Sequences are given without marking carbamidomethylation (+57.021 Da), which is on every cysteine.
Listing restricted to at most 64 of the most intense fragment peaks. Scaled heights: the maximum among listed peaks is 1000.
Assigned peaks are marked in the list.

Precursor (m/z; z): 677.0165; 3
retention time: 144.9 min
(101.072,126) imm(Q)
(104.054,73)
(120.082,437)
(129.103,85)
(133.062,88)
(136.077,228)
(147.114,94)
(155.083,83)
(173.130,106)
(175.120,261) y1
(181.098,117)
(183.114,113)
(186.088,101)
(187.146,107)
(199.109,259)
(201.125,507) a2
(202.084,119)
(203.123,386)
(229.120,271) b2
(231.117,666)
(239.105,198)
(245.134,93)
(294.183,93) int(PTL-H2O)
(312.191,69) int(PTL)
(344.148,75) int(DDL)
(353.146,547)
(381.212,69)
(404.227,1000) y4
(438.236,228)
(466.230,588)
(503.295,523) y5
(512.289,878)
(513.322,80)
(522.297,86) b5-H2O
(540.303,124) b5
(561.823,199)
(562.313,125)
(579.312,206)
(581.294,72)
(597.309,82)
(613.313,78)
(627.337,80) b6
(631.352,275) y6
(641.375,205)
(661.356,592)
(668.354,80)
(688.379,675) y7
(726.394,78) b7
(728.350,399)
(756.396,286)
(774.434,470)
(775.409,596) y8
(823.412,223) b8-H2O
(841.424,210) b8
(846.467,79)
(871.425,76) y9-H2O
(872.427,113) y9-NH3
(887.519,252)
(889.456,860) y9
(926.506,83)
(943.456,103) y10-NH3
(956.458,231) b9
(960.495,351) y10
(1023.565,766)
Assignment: LDPTLSVDDLANSGQVGTAR (99%)
Modifications: none; Chemical formula: C84H141N25O33; Theoretical neutral mass: 2028.0124 Da; Mass error: +7.5 ppm; Matched intensity: 42%; Protein: TGF-beta receptor type-2 (TGFBR2, P37173); Location: 404-423; Neutral mass: 2028.028 Da

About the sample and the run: Species sampled: Homo sapiens. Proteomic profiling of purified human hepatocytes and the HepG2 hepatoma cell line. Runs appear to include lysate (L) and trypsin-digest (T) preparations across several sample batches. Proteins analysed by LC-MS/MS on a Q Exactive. Experimental condition: method: Q Exactive, LC-MS/MS. Peptides were generated by digestion with trypsin. Frag. method: HCD.